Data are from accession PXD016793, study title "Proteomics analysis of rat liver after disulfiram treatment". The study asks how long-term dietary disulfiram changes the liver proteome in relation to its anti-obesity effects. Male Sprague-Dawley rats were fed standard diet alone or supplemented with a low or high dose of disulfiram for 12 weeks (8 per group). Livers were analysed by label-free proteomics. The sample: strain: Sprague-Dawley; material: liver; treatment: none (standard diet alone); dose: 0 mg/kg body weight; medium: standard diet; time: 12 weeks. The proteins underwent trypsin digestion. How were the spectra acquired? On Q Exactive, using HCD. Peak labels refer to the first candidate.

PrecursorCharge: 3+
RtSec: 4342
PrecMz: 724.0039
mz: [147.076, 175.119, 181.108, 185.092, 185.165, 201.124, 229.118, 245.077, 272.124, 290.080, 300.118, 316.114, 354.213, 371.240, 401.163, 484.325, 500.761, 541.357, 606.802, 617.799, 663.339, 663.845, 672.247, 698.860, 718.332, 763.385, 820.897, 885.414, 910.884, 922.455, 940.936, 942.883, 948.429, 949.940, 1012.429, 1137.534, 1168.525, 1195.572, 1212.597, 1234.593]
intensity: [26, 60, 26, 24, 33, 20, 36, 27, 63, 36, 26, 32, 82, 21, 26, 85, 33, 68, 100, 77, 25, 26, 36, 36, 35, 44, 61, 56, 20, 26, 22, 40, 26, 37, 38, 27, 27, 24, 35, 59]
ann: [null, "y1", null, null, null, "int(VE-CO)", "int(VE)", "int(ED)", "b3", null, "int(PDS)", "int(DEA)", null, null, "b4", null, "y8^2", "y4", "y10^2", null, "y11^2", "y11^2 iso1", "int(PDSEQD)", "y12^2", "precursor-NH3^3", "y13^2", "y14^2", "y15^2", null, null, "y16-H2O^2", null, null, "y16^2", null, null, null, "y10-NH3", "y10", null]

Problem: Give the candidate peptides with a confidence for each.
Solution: GDVEEDEAIPDSEQDIRPR
Match confidence: 99%